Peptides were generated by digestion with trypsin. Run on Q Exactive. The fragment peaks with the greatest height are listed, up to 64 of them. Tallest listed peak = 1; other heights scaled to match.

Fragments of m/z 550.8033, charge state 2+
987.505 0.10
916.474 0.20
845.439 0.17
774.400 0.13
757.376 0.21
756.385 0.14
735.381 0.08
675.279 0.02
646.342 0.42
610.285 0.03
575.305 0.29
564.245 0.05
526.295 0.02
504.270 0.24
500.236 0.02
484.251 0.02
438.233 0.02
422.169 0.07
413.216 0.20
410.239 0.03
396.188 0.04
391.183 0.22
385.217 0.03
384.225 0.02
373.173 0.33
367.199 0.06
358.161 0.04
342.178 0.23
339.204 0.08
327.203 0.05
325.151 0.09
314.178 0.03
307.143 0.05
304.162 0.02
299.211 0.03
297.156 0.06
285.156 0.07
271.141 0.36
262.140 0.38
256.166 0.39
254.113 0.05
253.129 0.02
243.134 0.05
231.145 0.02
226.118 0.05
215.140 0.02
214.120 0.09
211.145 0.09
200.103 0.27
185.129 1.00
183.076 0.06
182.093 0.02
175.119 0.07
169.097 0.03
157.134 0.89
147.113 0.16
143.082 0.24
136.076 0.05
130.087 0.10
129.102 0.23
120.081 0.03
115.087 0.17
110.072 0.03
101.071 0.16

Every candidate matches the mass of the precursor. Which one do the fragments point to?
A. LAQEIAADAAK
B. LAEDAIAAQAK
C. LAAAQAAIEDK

Which one? C, LAAAQAAIEDK.

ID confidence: secure
Ion assignments: [(185.129, "b(2)"), (157.134, "a(2)"), (646.342, "y(6)"), (256.166, "b(3)"), (262.140, "y(2)"), (271.141, "internal-AAQ"), (373.173, "y(3)-18"), (575.305, "y(5)"), (200.103, "internal-AQ"), (504.270, "y(4)"), (143.082, "internal-AA"), (342.178, "internal-AAAQ"), (129.102, "y(1)-18"), (391.183, "y(3)"), (757.376, "y(7)-17"), (916.474, "y(9)"), (845.439, "y(8)"), (115.087, "internal-AA-28"), (147.113, "y(1)"), (101.071, "Imm-Q"), (756.385, "y(7)-18"), (774.400, "y(7)"), (987.505, "y(10)"), (130.087, "y(1)-17"), (214.120, "internal-AAA"), (243.134, "internal-IE"), (327.203, "b(4)"), (358.161, "internal-IED"), (299.211, "a(4)"), (526.295, "b(6)"), (384.225, "internal-QAAI"), (438.233, "b(5)-17"), (215.140, "internal-IE-28")]